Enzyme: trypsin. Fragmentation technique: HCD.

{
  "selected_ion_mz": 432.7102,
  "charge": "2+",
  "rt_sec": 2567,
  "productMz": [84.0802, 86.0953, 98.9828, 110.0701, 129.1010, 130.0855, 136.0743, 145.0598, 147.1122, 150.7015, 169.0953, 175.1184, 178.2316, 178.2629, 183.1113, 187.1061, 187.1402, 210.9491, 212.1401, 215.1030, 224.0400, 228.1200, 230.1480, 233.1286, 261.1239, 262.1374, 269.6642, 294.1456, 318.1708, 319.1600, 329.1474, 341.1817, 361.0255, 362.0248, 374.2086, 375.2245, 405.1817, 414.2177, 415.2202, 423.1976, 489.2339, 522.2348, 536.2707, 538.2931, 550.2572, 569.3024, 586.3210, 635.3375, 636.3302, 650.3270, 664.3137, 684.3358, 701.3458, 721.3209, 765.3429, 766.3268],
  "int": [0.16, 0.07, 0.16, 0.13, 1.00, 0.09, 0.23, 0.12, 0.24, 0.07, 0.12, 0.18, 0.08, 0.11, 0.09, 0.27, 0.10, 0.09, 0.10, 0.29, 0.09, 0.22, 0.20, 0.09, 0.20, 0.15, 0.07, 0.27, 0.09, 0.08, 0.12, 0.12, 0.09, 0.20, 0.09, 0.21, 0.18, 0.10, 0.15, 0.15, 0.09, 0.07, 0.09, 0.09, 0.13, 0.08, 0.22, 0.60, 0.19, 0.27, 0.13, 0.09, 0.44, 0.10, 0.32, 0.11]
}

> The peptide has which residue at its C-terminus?
K, lysine.

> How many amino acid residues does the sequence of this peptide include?
Its length is 7 residues.

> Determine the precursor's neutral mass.
(m/z − 1.00728) × 2 = 863.406 Da.

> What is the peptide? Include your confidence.
VDNLEM(ox)K (confidence 99%)

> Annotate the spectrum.
84.0802 is imm(K-NH3); 86.0953 is imm(L/I); 129.1010 is y1-H2O; 130.0855 is y1-NH3; 147.1122 is y1; 187.1061 is a2; 215.1030 is b2; 230.1480 is y2-CH4SO; 294.1456 is y2; 329.1474 is b3; 405.1817 is y3-H2O; 423.1976 is y3; 536.2707 is y4; 586.3210 is y5-CH4SO; 650.3270 is y5; 701.3458 is y6-CH4SO; 765.3429 is y6

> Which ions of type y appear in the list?
y1, y2, y3, y4, y5 and y6.